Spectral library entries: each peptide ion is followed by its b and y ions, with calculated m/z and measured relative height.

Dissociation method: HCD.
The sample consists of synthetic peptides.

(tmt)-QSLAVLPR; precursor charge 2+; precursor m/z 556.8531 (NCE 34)
[
[175.119:43] [y(1)]
[272.172:45] [y(2)]
[358.229:47] [b(1)]
[385.256:11] [y(3)]
[445.261:24] [b(2)]
[484.324:10] [y(4)]
[555.361:18] [y(5)]
[558.345:34] [b(3)]
[629.382:92] [b(4)]
[668.445:13] [y(6)]
[728.450:100] [b(5)]
[755.477:41] [y(7)]
[841.534:48] [b(6)]
]

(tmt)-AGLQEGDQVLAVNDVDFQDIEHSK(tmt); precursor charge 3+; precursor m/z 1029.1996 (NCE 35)
[
[120.081:7] [F immonium]
[300.687:15] [y(3)(2+)]
[301.207:8] [b(1)]
[358.229:10] [b(2)]
[365.208:8] [y(4)(2+)]
[376.276:33] [y(1)]
[421.750:4] [y(5)(2+)]
[463.308:67] [y(2)]
[471.313:37] [b(3)]
[479.264:4] [y(6)(2+)]
[599.371:64] [b(4)]
[600.367:84] [y(3)]
[616.827:8] [y(8)(2+)]
[674.341:4] [y(9)(2+)]
[723.875:3] [y(10)(2+)]
[728.414:40] [b(5)]
[729.409:64] [y(4)]
[781.388:1] [y(11)(2+)]
[785.435:18] [b(6)]
[838.410:3] [y(12)(2+)]
[842.493:30] [y(5)]
[900.462:67] [b(7)]
[923.463:2] [y(14)(2+)]
[957.520:31] [y(6)]
[980.005:1] [y(15)(2+)]
[1028.521:100] [b(8)]
[1029.539:70] [y(16)(2+)]
[1085.579:14] [y(7)]
[1127.589:64] [b(9)]
[1232.647:19] [y(8)]
[1240.673:35] [b(10)]
[1311.711:27] [b(11)]
[1347.674:21] [y(9)]
[1410.779:10] [b(12)]
[1446.743:8] [y(10)]
[1524.822:2] [b(13)]
[1561.770:6] [y(11)]
[1639.849:5] [b(14)]
[1675.812:11] [y(12)]
[1738.917:1] [b(15)]
[1774.881:5] [y(13)]
[1845.918:4] [y(14)]
[1853.944:2] [b(16)]
[1959.002:1] [y(15)]
]

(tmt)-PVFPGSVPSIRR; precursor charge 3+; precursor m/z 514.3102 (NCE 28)
[
[175.119:26] [y(1)]
[314.698:100] [y(5)(2+)]
[407.748:11] [y(7)(2+)]
[426.291:14] [b(2)]
[484.785:14] [y(9)(2+)]
[531.336:7] [y(4)]
[558.320:8] [y(10)(2+)]
[573.360:47] [b(3)]
[628.389:73] [y(5)]
[670.413:3] [b(4)]
[683.906:20] [b(11)(2+)]
[727.457:12] [y(6)]
[814.466:32] [b(6)]
[871.511:2] [y(8)]
[913.534:16] [b(7)]
]

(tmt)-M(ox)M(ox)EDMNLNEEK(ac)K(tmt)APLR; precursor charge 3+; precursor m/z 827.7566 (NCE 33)
[
[175.119:53] [y(1)]
[377.206:14] [b(1)]
[385.256:36] [y(3)]
[407.279:6] [y(5)(2+)]
[456.293:27] [y(4)]
[492.332:59] [y(6)(2+)]
[556.853:47] [y(7)(2+)]
[621.374:11] [y(8)(2+)]
[653.284:4] [b(3)]
[678.396:17] [y(9)(2+)]
[734.938:18] [y(10)(2+)]
[768.311:12] [b(4)]
[791.959:18] [y(11)(2+)]
[857.480:100] [y(12)(2+)]
[914.993:17] [y(13)(2+)]
[979.514:12] [y(14)(2+)]
[983.656:10] [y(6)]
[1013.394:4] [b(6)]
[1053.032:10] [y(15)(2+)]
[1112.699:5] [y(7)]
[1154.075:6] [b(15)(2+)]
[1355.784:6] [y(9)]
]

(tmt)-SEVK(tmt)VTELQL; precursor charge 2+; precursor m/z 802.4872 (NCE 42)
[
[132.102:4] [y(1)]
[260.160:4] [y(2)]
[317.202:15] [b(1)]
[446.245:44] [b(2)]
[501.323:27] [b(5)(2+)]
[545.313:29] [b(3)]
[551.847:40] [b(6)(2+)]
[616.369:100] [b(7)(2+)]
[672.911:22] [b(8)(2+)]
[736.940:10] [b(9)(2+)]
[902.571:12] [b(4)]
[1001.640:5] [b(5)]
[1102.687:3] [b(6)]
[1231.730:6] [b(7)]
[1344.814:2] [b(8)]
]

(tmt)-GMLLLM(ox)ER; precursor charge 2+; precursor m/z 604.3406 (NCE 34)
[
[175.119:62] [y(1)]
[287.192:14] [b(1)]
[304.162:14] [y(2)]
[418.232:27] [b(2)]
[531.316:63] [b(3)]
[644.400:100] [b(4)]
[677.365:2] [y(5)]
[757.484:49] [b(5)]
[790.449:1] [y(6)]
[904.520:4] [b(6)]
[1033.562:3] [b(7)]
]

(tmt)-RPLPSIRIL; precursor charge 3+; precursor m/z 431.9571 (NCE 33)
[
[132.102:17] [y(1)]
[193.639:35] [b(1)(2+)]
[242.166:4] [b(2)(2+)]
[245.186:10] [y(2)]
[298.708:27] [b(3)(2+)]
[347.234:4] [b(4)(2+)]
[349.732:46] [y(6)(2+)]
[386.271:13] [b(1)]
[390.750:52] [b(5)(2+)]
[401.287:6] [y(3)]
[447.292:28] [b(6)(2+)]
[454.800:1] [y(8)(2+)]
[483.324:1] [b(2)]
[514.371:12] [y(4)]
[525.343:4] [b(7)(2+)]
[596.408:2] [b(3)]
[601.403:36] [y(5)]
[698.456:100] [y(6)]
[780.493:1] [b(5)]
[811.540:1] [y(7)]
[908.593:12] [y(8)]
]

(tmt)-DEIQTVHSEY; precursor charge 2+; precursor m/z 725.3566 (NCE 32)
[
[182.081:4] [y(1)]
[345.197:9] [b(1)]
[474.240:22] [b(2)]
[526.782:33] [b(7)(2+)]
[535.215:28] [y(4)]
[570.298:19] [b(8)(2+)]
[587.324:34] [b(3)]
[634.283:3] [y(5)]
[634.820:13] [b(9)(2+)]
[715.382:57] [b(4)]
[735.331:2] [y(6)]
[816.430:100] [b(5)]
[915.498:96] [b(6)]
[1052.557:4] [b(7)]
]

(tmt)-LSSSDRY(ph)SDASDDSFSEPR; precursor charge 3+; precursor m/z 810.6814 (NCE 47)
[
[175.119:45] [y(1)]
[272.172:100] [y(2)]
[343.254:15] [b(1)]
[401.214:2] [y(3)]
[430.286:11] [b(2)]
[438.243:4] [b(6)(2+)]
[488.246:5] [y(4)]
[517.318:7] [b(3)]
[604.350:4] [b(4)]
[635.315:3] [y(5)]
[660.787:12] [b(9)(2+)]
[719.377:16] [b(5)]
[722.347:17] [y(6)]
[797.335:3] [b(12)(2+)]
[837.374:8] [y(7)]
[854.849:4] [b(13)(2+)]
[898.365:2] [b(14)(2+)]
[952.401:2] [y(8)]
[1039.433:3] [y(9)]
[1110.470:4] [y(10)]
]

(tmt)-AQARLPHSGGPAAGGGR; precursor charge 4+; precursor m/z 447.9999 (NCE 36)
[
[175.119:7] [y(1)]
[232.140:2] [y(2)]
[289.162:7] [y(3)]
[293.159:8] [y(7)(2+)]
[301.207:3] [b(1)]
[328.706:15] [b(4)(2+)]
[335.205:13] [b(7)(3+)]
[346.183:48] [y(4)]
[364.215:9] [b(8)(3+)]
[383.223:14] [b(9)(3+)]
[385.248:15] [b(5)(2+)]
[402.230:42] [b(10)(3+)]
[417.220:54] [y(5)]
[429.266:4] [b(2)]
[433.774:25] [b(6)(2+)]
[434.581:5] [b(11)(3+)]
[500.303:4] [b(3)]
[502.304:21] [b(7)(2+)]
[545.820:4] [b(8)(2+)]
[574.330:18] [b(9)(2+)]
[585.310:10] [y(7)]
[602.841:100] [b(10)(2+)]
[642.332:5] [y(8)]
[651.367:4] [b(11)(2+)]
[686.886:6] [b(12)(2+)]
[699.353:6] [y(9)]
[786.385:4] [y(10)]
[866.541:1] [b(6)]
]

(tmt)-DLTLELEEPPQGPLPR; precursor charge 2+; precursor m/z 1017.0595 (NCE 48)
[
[175.119:10] [y(1)]
[272.172:13] [y(2)]
[345.197:100] [b(1)]
[458.281:28] [b(2)]
[482.309:5] [y(4)]
[539.330:7] [y(5)]
[559.329:31] [b(3)]
[667.389:1] [y(6)]
[672.413:14] [b(4)]
[764.441:3] [y(7)]
[801.456:24] [b(5)]
[861.494:21] [y(8)]
[914.540:4] [b(6)]
[990.537:1] [y(9)]
[1043.582:3] [b(7)]
]

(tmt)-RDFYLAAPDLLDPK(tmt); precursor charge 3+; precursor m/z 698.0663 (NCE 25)
[
[237.168:8] [y(2)(2+)]
[251.153:4] [b(2)(2+)]
[294.681:2] [y(3)(2+)]
[376.276:4] [y(1)]
[406.219:1] [b(4)(2+)]
[462.761:4] [b(5)(2+)]
[473.328:99] [y(2)]
[498.279:11] [b(6)(2+)]
[501.298:2] [b(2)]
[513.805:30] [y(7)(2+)]
[533.798:44] [b(7)(2+)]
[549.324:6] [y(8)(2+)]
[582.324:4] [b(8)(2+)]
[588.355:32] [y(3)]
[639.838:48] [b(9)(2+)]
[696.380:34] [b(10)(2+)]
[701.440:12] [y(4)]
[752.922:38] [b(11)(2+)]
[810.435:100] [b(12)(2+)]
[811.430:18] [b(4)]
[814.524:11] [y(5)]
[924.514:2] [b(5)]
[929.551:3] [y(6)]
[995.551:6] [b(6)]
[1026.603:16] [y(7)]
[1066.588:22] [b(7)]
[1097.640:2] [y(8)]
[1278.668:2] [b(9)]
[1391.752:2] [b(10)]
[1619.863:2] [b(12)]
]

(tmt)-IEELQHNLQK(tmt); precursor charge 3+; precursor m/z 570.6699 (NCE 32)
[
[343.254:31] [b(1)]
[376.276:93] [y(1)]
[434.764:19] [y(5)(2+)]
[472.297:45] [b(2)]
[490.274:36] [b(6)(2+)]
[498.793:4] [y(6)(2+)]
[504.334:100] [y(2)]
[547.296:44] [b(7)(2+)]
[555.335:1] [y(7)(2+)]
]

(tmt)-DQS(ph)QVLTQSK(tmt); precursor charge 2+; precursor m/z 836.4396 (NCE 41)
[
[345.197:100] [b(1)]
[376.276:34] [y(1)]
[463.308:37] [y(2)]
[473.256:33] [b(2)]
[591.366:18] [y(3)]
[692.414:24] [y(4)]
[805.498:15] [y(5)]
[904.567:4] [y(6)]
]